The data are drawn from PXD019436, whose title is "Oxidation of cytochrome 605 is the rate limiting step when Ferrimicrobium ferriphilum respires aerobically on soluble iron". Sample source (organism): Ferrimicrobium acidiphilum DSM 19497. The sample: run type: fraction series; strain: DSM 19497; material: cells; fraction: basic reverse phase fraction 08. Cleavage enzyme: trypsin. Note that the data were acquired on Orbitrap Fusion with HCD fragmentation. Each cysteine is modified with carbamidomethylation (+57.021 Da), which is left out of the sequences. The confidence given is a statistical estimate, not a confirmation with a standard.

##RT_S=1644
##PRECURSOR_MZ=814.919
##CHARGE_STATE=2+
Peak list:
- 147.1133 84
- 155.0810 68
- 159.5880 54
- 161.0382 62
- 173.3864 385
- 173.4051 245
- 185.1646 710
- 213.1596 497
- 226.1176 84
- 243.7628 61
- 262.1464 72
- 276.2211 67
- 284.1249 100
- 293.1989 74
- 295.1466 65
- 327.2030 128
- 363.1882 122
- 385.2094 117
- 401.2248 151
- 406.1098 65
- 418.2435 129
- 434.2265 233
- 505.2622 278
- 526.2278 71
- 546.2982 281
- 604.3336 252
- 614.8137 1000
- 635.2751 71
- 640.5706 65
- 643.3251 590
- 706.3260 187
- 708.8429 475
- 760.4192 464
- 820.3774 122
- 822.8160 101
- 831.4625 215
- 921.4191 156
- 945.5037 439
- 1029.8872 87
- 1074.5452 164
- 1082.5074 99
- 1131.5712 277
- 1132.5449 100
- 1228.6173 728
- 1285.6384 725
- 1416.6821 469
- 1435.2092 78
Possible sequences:
- VIMGPGENAGVVAATDK (0.99)
Monoisotopic mass: 1627.8240 Da
Protein match: Phosphoribosylformylglycinamidine synthase subunit PurL (purL, A0A0D8FVE9)
Ions assigned:
147.1133 y1
363.1882 y3
434.2265 y4
505.2622 y5
604.3336 y6
760.4192 y8
831.4625 y9
945.5037 y10
1074.5452 y11
1131.5712 y12
1228.6173 y13
614.8137 y13++
1285.6384 y14
643.3251 y14++
1416.6821 y15
708.8429 y15++
213.1596 b2
401.2248 b4
185.1646 a2
155.0810 int GP
284.1249 int PGE
327.2030 int AGVV
526.2278 int PGENAG